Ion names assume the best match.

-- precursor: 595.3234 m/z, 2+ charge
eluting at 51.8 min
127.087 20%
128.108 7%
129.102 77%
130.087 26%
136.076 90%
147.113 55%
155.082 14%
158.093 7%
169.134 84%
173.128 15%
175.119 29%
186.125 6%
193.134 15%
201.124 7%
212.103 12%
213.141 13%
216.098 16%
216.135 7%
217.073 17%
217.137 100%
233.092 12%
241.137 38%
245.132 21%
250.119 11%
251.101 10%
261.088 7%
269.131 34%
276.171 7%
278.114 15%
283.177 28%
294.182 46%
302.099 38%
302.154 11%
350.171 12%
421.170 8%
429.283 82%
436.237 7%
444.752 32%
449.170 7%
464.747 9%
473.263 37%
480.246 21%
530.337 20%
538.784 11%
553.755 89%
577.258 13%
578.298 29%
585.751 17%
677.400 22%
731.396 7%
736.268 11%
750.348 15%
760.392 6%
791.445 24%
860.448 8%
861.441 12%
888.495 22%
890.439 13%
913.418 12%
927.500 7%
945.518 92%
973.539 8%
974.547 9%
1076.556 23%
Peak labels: 147.113: y1 +K, 429.283: y4 +PGK, 530.337: y5 +T, 677.400: y6 +F, 791.445: y7 +N, 888.495: y8 +P, 444.752: y8^2, 945.518: y9 +G, 473.263: y9^2, 1076.556: y10 +M, 538.784: y10^2, 245.132: b2 +IM, 302.154: b3 +G, 129.102: y1-18, 130.087: y1-17, 436.237: y8-17^2, 927.500: y9-18, 464.747: y9-17^2, 217.137: a2, 283.177: int(PGK)
Likeliest peptide: IMGPNFTPGKK, 99%
Modified residues: none
Chemical formula: C54H88N14O14S
Precursor mass error: -0.2 ppm
Neutral mass: 1188.632 Da
Order taken from the database: P8-K10

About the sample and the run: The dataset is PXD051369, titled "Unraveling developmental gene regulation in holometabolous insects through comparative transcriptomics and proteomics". organism=Bombyx mori. Conditions of this sample: material: whole animal; time: egg, freshly laid (white); stage: egg. The peptides result from digestion with trypsin. The measurements used Orbitrap Exploris 480 as the mass spectrometer and HCD for fragmentation.